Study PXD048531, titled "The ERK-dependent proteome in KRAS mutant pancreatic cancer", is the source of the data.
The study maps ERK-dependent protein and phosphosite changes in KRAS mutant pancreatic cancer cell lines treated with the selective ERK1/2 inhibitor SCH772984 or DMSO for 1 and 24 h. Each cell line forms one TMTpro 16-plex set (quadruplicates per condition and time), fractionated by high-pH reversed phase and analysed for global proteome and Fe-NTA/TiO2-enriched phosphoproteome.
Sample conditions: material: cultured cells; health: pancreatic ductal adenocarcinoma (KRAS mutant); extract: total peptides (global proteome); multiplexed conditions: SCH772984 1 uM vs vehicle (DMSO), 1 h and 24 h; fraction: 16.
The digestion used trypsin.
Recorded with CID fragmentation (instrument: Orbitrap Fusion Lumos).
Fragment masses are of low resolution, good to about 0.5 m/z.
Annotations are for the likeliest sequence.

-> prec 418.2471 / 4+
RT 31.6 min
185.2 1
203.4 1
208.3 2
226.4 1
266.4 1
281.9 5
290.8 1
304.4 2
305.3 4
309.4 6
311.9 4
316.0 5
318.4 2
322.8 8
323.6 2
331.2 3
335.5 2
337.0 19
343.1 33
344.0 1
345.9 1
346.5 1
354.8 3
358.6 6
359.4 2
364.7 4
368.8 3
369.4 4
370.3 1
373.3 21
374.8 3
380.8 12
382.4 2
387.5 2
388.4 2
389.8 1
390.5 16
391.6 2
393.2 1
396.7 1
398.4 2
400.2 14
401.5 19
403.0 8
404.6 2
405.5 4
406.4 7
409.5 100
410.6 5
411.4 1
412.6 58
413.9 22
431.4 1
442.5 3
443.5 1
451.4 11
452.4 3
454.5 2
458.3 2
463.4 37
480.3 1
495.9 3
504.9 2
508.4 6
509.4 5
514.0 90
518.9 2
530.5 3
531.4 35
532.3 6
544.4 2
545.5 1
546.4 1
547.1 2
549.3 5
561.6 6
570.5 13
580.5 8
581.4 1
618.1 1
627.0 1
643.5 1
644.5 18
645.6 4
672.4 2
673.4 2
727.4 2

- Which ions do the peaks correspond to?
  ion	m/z
b3++	322.8
y9+++	343.1
b4++	373.3
y10+++	380.8
a1	390.5
y7++	412.6
precursor-H2O++++	413.9
y8++	463.4
y9++	514.0
b2	531.4
b2 isotope	532.3
y10++	570.5
b3	644.5
b3 isotope	645.6

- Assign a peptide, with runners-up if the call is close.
  [+304.2071]-ILITTSDRPHGR (very likely)